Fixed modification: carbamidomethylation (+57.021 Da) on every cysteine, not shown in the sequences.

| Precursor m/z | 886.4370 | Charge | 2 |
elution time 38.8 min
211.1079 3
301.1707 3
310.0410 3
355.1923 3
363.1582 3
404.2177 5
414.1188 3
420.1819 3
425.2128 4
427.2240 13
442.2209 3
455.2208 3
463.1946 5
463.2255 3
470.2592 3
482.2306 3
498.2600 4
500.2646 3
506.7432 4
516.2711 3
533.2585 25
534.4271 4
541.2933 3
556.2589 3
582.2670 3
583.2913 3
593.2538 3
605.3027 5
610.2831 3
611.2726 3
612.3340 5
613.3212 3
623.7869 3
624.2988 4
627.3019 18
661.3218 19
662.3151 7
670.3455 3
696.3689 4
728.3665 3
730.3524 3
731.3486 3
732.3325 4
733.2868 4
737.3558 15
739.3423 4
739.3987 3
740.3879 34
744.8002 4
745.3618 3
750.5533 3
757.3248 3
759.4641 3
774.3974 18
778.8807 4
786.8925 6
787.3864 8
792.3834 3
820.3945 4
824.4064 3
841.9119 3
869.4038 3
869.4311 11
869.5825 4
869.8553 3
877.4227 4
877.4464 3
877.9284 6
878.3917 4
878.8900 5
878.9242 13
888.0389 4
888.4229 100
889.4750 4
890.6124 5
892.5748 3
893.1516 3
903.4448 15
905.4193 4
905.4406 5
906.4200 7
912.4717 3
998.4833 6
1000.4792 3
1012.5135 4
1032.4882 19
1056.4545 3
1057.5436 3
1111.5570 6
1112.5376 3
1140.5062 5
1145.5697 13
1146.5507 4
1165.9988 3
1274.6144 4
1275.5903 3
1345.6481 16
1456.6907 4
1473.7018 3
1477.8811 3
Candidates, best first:
- AQVQAEIEELQEQTR [99%]
Calculated mass: 1770.8748 Da
Error: -8.7 ppm
Backbone bonds with an ion: 11 of 14
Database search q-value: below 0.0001
Residues whose order the peaks leave open: A1-Q2, Q13-R15
Annotated peaks: y3 at 404.2177 | b4 at 427.2240 | b5 at 498.2600 | y4 at 533.2585 | b6-NH3 at 610.2831 | b6 at 627.3019 | y5 at 661.3218 | y12++ at 737.3558 | b7 at 740.3879 | y6 at 774.3974 | y13++ at 786.8925 | y14-H2O++ at 841.9119 | b8 at 869.4311 | prec-H2O++ at 877.4464 | prec-NH3++ at 877.9284 | y7 at 903.4448 | b9 at 998.4833 | y8 at 1032.4882 | b10 at 1111.5570 | y9 at 1145.5697 | y10 at 1274.6144 | y11 at 1345.6481 | y12-NH3 at 1456.6907 | y12 at 1473.7018

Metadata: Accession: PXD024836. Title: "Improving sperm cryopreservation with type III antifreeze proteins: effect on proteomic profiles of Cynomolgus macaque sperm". The sample: organism: Macaca fascicularis; material: sperm. Cleaved with trypsin. The spectra were recorded on timsTOF Pro.